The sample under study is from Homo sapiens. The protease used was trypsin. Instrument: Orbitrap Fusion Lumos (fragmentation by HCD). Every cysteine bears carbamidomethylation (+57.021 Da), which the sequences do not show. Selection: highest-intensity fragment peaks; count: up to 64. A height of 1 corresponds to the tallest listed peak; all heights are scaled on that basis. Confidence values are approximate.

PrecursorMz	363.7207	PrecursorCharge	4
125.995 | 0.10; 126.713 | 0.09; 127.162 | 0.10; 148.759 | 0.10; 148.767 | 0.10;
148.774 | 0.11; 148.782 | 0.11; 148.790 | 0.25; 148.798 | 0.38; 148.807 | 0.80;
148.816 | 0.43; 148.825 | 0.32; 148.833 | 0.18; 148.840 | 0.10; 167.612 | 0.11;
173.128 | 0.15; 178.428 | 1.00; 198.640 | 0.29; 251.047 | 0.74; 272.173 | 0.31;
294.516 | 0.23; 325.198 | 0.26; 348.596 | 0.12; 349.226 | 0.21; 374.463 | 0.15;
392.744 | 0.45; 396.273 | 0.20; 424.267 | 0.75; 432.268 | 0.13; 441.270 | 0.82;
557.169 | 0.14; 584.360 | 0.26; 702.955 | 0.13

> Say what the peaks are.
272.173 -> y(2), 584.360 -> y(5), 349.226 -> y(6)++, 392.744 -> y(7)++, 441.270 -> y(8)++, 294.516 -> y(8)+++, 325.198 -> b(3), 424.267 -> b(4), 432.268 -> y(8)-H2O++, 396.273 -> a(4)

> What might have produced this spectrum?
1) PRAVFPSIVGRPR, probability 99%